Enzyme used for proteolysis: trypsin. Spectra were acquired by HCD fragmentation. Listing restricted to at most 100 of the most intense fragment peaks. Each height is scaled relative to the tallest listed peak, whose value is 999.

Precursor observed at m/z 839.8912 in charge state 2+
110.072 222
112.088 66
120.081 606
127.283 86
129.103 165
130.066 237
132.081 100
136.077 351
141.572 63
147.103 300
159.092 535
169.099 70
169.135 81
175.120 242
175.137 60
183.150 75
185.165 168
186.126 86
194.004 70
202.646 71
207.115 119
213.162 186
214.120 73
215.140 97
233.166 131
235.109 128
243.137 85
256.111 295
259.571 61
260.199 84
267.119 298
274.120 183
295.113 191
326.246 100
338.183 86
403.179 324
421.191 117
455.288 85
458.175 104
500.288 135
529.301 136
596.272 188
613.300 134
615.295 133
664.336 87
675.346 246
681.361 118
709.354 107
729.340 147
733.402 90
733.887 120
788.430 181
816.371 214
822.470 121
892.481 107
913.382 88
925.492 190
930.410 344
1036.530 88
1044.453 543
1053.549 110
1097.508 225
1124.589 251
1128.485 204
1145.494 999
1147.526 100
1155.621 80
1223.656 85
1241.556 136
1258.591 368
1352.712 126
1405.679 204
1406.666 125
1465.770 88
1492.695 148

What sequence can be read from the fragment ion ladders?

The precursor ion at m/z 839.8912 carries charge 2+, so its neutral mass is 1677.768 Da.

y series, C-terminal end first, starting from the mass of water plus a proton (19.018):
y1 175.120: +156.102 = R
y2 338.183: +163.063 = Y
y4 615.295: +277.112 = a mass that would fit N + Y
y5 729.340: +114.045 = N
y6 816.371: +87.031 = S
y7 930.410: +114.039 = N
y8 1044.453: +114.043 = N
y9 1145.494: +101.041 = T
y10 1258.591: +113.097 = L/I
y12 1492.695: +234.104 = a mass that would fit A + Y, or F + S, or H + P
Final y -> MH+: 186.08 = W

b ions in order from the N-terminus, measured from a proton (1.007):
b2 274.120: +273.113 = a mass that would fit S + W
b3 421.191: +147.071 = F

b 274.120 plus y 1492.695 differs from the neutral mass plus two protons by 87.03 = S

These steps get as far as WSFLTNNSN{277.112}YR, leaving the gaps open. Each L may be isoleucine.

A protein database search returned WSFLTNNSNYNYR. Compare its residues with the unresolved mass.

YN weighs 277.106, for the gap of 277.112.
Its calculated mass is 1677.754 Da, and the precursor gives 1677.768.

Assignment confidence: 99%
Fragment ions: 1145.494 is y9; 120.081 is imm. F; 1044.453 is y8; 159.092 is imm. W; 1258.591 is y10; 136.077 is imm. Y; 930.410 is y7; 403.179 is b3-H2O; 256.111 is b2-H2O; 175.120 is y1; 816.371 is y6; 1405.679 is y11; 1128.485 is y9-NH3; 274.120 is b2; 1492.695 is y12; 729.340 is y5; 1241.556 is y10-NH3; 615.295 is y4; 235.109 is int. SF; 207.115 is int. SF-CO; 421.191 is b3; 215.140 is int. LT; 913.382 is y7-NH3; 338.183 is y2; 112.088 is imm. R-NH3